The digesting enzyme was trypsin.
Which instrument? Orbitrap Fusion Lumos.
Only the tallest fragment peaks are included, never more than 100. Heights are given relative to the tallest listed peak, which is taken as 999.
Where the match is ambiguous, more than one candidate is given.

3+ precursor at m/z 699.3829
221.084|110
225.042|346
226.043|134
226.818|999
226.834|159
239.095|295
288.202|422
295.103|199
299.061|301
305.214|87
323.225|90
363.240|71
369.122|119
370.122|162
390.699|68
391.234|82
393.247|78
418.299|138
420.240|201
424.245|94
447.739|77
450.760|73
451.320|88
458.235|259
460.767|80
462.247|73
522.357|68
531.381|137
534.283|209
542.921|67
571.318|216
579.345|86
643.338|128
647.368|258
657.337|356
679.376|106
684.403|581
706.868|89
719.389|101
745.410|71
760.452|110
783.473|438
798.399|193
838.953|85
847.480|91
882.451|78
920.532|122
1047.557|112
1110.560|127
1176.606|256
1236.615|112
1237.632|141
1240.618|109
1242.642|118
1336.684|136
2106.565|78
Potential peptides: {"(+304.21)-N(+0.98)NILSAEEHVIIPADR": "99%"}
PTMs: a TMTpro tag on the N-terminus and deamidation on N1; Elemental formula: C85[13C]7H151N23[15N]2O30; Theoretical neutral mass: 2095.1234 Da; Matched intensity: 38%; Cleavages seen: 11 of 15; From protein: Fused isobutyryl-CoA mutase (icmF, Q6MLZ8); Protein positions: 417-432; Order taken from the database: A6-E7, P13-R16
Peak identities: 458.235 = y4; 571.318 = y5; 684.403 = y6; 783.473 = y7; 920.532 = y8; 460.767 = y8++; 1336.684 = y12; 838.953 = y15++; 420.240 = b1; 534.283 = b2; 647.368 = b3; 760.452 = b4; 847.480 = b5; 1047.557 = b7; 1176.606 = b8; 657.337 = b9++; 706.868 = b10++; 305.214 = whole tag